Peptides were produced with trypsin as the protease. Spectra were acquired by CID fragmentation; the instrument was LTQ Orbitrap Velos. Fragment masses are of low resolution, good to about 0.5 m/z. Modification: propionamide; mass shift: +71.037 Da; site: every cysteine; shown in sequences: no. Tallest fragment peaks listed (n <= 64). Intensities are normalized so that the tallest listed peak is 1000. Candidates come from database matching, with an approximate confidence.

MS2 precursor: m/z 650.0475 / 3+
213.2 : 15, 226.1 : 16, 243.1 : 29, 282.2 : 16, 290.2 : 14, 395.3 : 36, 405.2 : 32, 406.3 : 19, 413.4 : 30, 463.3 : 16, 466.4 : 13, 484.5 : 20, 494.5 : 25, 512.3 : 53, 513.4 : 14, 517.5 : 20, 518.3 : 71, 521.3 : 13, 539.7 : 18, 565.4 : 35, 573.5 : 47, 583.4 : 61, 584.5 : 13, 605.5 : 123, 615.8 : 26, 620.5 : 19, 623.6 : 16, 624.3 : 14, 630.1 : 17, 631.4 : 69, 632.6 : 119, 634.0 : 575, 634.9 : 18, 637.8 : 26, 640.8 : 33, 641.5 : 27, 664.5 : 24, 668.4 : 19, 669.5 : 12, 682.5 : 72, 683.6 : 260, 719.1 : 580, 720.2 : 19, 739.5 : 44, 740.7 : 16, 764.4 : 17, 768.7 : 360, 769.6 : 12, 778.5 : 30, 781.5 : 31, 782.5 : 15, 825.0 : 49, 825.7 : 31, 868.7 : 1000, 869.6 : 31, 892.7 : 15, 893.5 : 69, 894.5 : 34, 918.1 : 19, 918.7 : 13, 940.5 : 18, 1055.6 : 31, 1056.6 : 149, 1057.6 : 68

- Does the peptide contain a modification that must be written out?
  No.

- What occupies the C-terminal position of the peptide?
  Lysine, K.

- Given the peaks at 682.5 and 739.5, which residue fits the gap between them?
  They sit 57.0 apart, and that matches glycine (G) (residue mass 57.0).

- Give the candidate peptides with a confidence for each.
  - LVSLVAVGMPAEIPAPQKK - 99%

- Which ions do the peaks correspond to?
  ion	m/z
y(7)	781.5
y(11)²⁺	605.5
y(12)²⁺	634.0
y(13)²⁺	683.6
y(14)²⁺	719.1
y(15)²⁺	768.7
y(16)²⁺	825.0
y(17)²⁺	868.7
b(4)	413.4
b(5)	512.3
b(6)	583.4
b(7)	682.5
b(8)	739.5
b(13)²⁺	640.8
y(8)-NH3	893.5
b(4)-H2O	395.3
b(6)-H2O	565.4
b(7)-H2O	664.5
b(5) M+1	513.4
b(6) M+1	584.5
y(7) M+1	782.5
y(8)-NH3 M+1	894.5

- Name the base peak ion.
  m/z 868.7: y(17)²⁺, the last 17 residues (SLVAVGMPAEIPAPQKK), charge 2+.

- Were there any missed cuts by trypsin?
  1 skipped, after K18.